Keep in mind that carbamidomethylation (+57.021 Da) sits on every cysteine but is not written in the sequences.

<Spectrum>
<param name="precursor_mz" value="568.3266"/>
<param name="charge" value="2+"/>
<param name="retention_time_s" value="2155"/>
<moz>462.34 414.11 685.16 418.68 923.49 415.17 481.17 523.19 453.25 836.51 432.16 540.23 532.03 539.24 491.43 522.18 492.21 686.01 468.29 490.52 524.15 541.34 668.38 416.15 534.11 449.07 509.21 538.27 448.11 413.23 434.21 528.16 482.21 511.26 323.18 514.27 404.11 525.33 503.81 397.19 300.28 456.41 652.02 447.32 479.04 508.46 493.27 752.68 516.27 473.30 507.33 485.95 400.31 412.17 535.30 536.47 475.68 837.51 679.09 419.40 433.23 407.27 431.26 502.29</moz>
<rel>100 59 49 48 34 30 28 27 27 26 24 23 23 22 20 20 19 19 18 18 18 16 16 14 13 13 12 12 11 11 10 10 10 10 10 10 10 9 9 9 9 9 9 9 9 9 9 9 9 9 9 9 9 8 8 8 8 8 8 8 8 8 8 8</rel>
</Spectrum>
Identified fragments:
539.24: y_5
836.51: y_8 +PAE
418.68: y_8 2+
923.49: y_9 +S
462.34: y_9 2+
300.28: b_3 +IVS
397.19: b_4 +P
468.29: y_4 or b_5
668.38: y_6 or b_7
837.51: y_8 iso1
Match: IVSPAEAPVPR (almost certain, 99%)
Modified residues: none
Calculated mass: 1134.6397 Da
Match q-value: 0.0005
Measured neutral mass: 1134.639 Da
Residues whose order the peaks leave open: I1-V2, A5-E6, A7-R11

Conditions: Derived from Trypanosoma cruzi Dm28c. Sample conditions: strain: Dm28c; genotype: wild type. Protease: trypsin. Note that the instrument was LTQ Orbitrap XL ETD. Low-resolution MS/MS; allow 0.5 m/z on fragment masses.